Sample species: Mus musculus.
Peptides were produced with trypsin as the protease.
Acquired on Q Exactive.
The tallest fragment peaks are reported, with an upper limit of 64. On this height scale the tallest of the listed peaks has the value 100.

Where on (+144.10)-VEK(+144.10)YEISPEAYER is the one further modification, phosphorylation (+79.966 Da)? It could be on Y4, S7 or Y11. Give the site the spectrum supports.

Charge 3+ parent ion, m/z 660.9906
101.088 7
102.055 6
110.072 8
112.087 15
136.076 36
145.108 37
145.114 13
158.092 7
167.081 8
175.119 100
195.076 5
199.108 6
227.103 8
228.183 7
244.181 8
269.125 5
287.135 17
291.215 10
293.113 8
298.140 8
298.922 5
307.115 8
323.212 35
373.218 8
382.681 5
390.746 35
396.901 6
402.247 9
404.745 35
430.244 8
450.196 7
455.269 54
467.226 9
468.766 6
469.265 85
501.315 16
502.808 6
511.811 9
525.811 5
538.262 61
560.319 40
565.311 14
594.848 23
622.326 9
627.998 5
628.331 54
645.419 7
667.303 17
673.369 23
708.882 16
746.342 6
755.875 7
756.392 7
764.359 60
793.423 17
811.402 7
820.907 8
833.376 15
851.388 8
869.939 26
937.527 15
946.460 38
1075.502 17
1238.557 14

A fit to b4 2+ at 404.745, b5 2+ at 469.265 and b5 at 937.527 is obtained with S7 and not with Y4. Putting the modification on S7 matches y4 at 538.262, y5 at 667.303 and y6 at 764.359; putting it on Y11 does not. Modification site S7, peptide (+144.10)-VEK(+144.10)YEIS(+79.97)PEAYER.

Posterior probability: 0.99
Assigned peaks: imm E (102.055); imm R-NH3 (112.087); imm Y (136.076); cleaved tag (145.108); y1-NH3 (158.092); y1 (175.119); int PE-CO (199.108); int PE (227.103); b1 (244.181); y2-NH3 (287.135); int YE (293.113); int PEA (298.140); b3 2+ (323.212); b2 (373.218); y6 2+ (382.681); int EK(+144.10) (402.247); b4 2+ (404.745); y3-NH3 (450.196); y3 (467.226); b5 2+ (469.265); b6 2+ (525.811); y4 (538.262); b7-H3PO4 2+ (560.319); int EK(+144.10)Y (565.311); p-H3PO4 3+ (628.331); b3 (645.419); y5 (667.303); b9-H3PO4 2+ (673.369); b10-H3PO4 2+ (708.882); y6-H2O (746.342); y6 (764.359); y7-H3PO4 (833.376); b5 (937.527); y8-H3PO4 (946.460); y9-H3PO4 (1075.502)